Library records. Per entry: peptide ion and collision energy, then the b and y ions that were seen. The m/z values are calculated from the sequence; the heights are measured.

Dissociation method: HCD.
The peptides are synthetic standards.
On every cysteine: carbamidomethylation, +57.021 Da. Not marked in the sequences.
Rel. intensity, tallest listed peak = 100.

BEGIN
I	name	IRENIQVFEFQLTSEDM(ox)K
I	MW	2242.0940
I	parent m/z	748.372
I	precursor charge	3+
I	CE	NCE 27
m/z             Relative [%]    Ion
147.113         5               y1+
270.192         2               b2+
294.148         23              y2+
313.685         4               b5++
363.652         2               y6++
377.714         23              b6++
409.175         15              y3+
420.194         2               y7++
427.248         26              b7++
484.224         3               y8++
500.782         15              b8++
513.278         10              b4+
538.218         13              y4+
557.758         8               y9++
565.304         27              b9++
622.279         1               y10++
625.250         46              y5+
626.362         22              b5+
638.838         12              b10++
695.813         3               y11++
702.867         13              b11++
726.297         100             y6+
754.421         52              b6+
759.409         13              b12++
809.933         5               b13++
839.382         66              y7+
853.489         80              b7+
967.440         26              y8+
1000.557        31              b8+
1114.509        27              y9+
1129.600        60              b9+
1243.551        15              y10+
1276.668        15              b10+
1390.620        10              y11+
1404.727        10              b11+
1489.688        2               y12+
END

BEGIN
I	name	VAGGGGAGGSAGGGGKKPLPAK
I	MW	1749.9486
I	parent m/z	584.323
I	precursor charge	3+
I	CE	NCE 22
m/z             Relative [%]    Ion
171.113         29              b2+
228.134         4               b3+
285.156         3               b4+
315.203         1               y3+
342.177         3               b5+
399.199         2               b6+
470.236         5               b7+
505.311         1               y11++
525.340         1               y5+
527.257         1               b8+
612.857         4               y14++
641.367         20              y15++
676.886         7               y16++
705.397         10              y17++
718.884         1               b19++
733.907         11              y18++
762.418         11              y19++
790.929         100             y20++
826.447         18              y21++
END

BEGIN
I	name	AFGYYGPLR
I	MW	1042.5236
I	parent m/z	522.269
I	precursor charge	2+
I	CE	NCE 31
m/z             Relative [%]    Ion
175.119         6               y1+
219.113         20              b2+
276.134         16              b3+
303.174         1               y5++
385.256         5               y3+
439.198         1               b4+
442.277         29              y4+
486.751         1               y8++
605.341         54              y5+
768.404         15              y6+
825.425         100             y7+
972.494         3               y8+
END

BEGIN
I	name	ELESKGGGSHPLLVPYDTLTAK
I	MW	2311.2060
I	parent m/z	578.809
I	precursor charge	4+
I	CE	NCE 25
m/z             Relative [%]    Ion
147.113         3               y1+
218.150         2               y2+
243.134         3               b2+
267.168         2               y5++
319.198         6               y3+
324.682         2               y6++
372.177         1               b3+
398.203         1               b12+++
432.282         6               y4+
435.898         5               b13+++
454.740         100             y8++
468.921         2               b14+++
491.733         3               b10++
501.272         1               b15+++
504.274         2               y9++
533.329         12              y5+
540.259         1               b11++
596.801         10              b12++
648.356         39              y6+
653.344         51              b13++
690.700         4               y20+++
702.878         71              b14++
728.395         1               y21+++
751.404         1               b15++
811.420         16              y7+
890.449         5               b17++
908.472         32              y8+
982.459         2               b10+
END

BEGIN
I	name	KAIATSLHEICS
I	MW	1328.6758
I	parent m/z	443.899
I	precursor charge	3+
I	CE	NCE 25
m/z             Relative [%]    Ion
106.050         36              y1+
200.139         3               b2+
266.081         11              y2+
313.223         4               b3+
384.261         4               b4+
411.745         10              b8++
476.267         100             b9++
532.809         94              b10++
612.824         43              b11++
685.424         2               b7+
822.483         2               b8+
951.526         4               b9+
1064.610        2               b10+
END

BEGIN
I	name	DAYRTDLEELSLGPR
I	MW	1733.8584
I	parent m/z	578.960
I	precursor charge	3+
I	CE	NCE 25
m/z             Relative [%]    Ion
175.119         2               y1+
187.071         7               b2+
221.642         1               y4++
265.158         4               y5++
272.172         9               y2+
321.700         6               y6++
329.193         77              y3+
350.135         1               b3+
361.659         4               b6++
386.222         2               y7++
418.201         5               b7++
442.277         41              y4+
450.743         1               y8++
482.722         15              b8++
506.236         3               b4+
529.309         100             y5+
547.243         29              b9++
603.786         9               b10++
607.283         2               b5+
642.393         32              y6+
647.302         11              b11++
693.373         2               y12++
722.310         16              b6+
732.354         1               b13++
771.436         25              y7+
774.904         16              y13++
835.394         24              b7+
900.479         6               y8+
964.437         25              b8+
1093.480        43              b9+
1206.564        3               b10+
1293.596        2               b11+
END

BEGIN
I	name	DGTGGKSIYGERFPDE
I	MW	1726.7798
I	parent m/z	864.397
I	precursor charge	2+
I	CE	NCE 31
m/z             Relative [%]    Ion
148.060         5               y1+
274.103         6               b3+
331.125         5               b4+
360.140         37              y3+
388.146         13              b5+
507.209         9               y4+
516.241         13              b6+
603.273         23              b7+
611.297         11              b12++
663.310         23              y5+
670.828         18              y11++
684.831         12              b13++
699.338         20              y12++
716.357         22              b8+
727.849         34              y13++
733.357         11              b14++
778.373         18              y14++
790.871         68              b15++
792.352         7               y6+
806.884         74              y15++
849.374         66              y7+
879.421         8               b9+
1012.437        90              y8+
1065.485        11              b11+
1125.521        33              y9+
1212.553        100             y10+
1340.648        12              y11+
1368.654        8               b13+
1397.670        8               y12+
1454.691        11              y13+
END